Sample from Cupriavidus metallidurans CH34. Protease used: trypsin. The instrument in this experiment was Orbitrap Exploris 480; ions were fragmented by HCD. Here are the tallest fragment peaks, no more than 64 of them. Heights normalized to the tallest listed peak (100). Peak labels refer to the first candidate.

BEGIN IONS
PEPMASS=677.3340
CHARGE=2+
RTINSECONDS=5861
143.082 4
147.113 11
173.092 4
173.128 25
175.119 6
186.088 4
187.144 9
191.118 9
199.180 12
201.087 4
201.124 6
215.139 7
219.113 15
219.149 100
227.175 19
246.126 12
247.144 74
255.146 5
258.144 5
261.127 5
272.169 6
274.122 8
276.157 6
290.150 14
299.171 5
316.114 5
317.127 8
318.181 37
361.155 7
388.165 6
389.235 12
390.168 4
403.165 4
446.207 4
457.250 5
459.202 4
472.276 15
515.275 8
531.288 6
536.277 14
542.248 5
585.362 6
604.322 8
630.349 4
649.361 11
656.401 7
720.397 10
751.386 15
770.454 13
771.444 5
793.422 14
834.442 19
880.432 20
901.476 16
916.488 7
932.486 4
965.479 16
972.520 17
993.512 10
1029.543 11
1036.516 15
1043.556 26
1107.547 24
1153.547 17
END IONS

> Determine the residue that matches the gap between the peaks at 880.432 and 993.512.
The peaks are 113.080 apart, matching leucine or isoleucine (L/I) with residue mass 113.084.

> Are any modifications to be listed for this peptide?
Yes, namely carbamidomethylation on C3.

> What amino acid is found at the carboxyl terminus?
R (arginine).

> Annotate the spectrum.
{"y1": 175.119, "y2": 272.169, "y4": 457.250, "y5": 604.322, "y6": 751.386, "y7": 880.432, "y8": 993.512, "y9": 1153.547, "b2": 201.124, "b3": 361.155, "y2-NH3": 255.146, "a2": 173.128}

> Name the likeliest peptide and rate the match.
1. TVC[Carbamidomethyl]LEFFGQPR, probability 99%
Probably co-isolated: VFAAMNALM[Oxidation]LEK (2+), giving y1 147.113, b2 247.144, y2 276.157, b3 318.181, y4 536.277, y5 649.361, y6 720.397, y7 834.442, y8 965.479, y9 1036.516